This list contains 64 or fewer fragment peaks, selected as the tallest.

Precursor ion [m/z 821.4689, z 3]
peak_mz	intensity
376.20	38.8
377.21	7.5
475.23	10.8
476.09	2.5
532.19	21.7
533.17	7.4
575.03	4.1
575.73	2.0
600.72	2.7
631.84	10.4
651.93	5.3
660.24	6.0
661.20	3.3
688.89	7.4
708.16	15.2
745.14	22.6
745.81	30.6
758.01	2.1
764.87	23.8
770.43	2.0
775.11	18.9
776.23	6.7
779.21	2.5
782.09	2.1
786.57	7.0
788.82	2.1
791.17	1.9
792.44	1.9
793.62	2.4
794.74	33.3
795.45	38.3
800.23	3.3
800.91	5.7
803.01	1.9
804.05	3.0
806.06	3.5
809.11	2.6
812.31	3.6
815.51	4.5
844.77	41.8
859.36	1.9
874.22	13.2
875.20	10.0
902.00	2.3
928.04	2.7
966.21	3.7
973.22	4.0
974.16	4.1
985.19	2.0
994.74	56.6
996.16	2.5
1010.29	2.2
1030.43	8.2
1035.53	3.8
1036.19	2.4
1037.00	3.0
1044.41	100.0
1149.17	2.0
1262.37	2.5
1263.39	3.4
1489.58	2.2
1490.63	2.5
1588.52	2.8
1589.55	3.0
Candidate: (+229.16)-LYNTADELLNLVVDQGVK(+229.16) (prob. 0.99)
Modified residues: a TMT 6/10/11-plex tag on the N-terminus and a TMT 6/10/11-plex tag on K18; Elemental formula: C105[13C]8H186N24[15N]2O34; Theoretical neutral mass: 2461.3834 Da; Intensity explained: 67%; Cleavages seen: 11 of 17; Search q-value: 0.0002; From protein: Exocyst complex component 4 (Exoc4, O35382); Protein positions: 903-920; Species: Mus musculus; Neutral mass: 2461.385 Da
Peak annotations:
mz,ion
1044.41,b17++
994.74,b16++
844.77,b13++
376.20,y1
794.74,b12++
745.81,b11++
532.19,y3
775.11,y5
874.22,y6
475.23,y2
631.84,b9++
377.21,y1 isotope
688.89,b10++
533.17,y3 isotope
776.23,y5 isotope
660.24,y4
815.51,parent-H2O+++
661.20,y4 isotope
600.72,y9++
1490.63,b11 isotope
1262.37,b9
476.09,y2 isotope
1036.19,b7
902.00,b14++
1489.58,b11
792.44,b5

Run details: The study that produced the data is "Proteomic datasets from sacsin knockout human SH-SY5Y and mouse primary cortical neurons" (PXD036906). The sample derives from Mus musculus. Proteolysis: trypsin. Fragmentation | CID. Fragment m/z values are accurate only to about 0.5.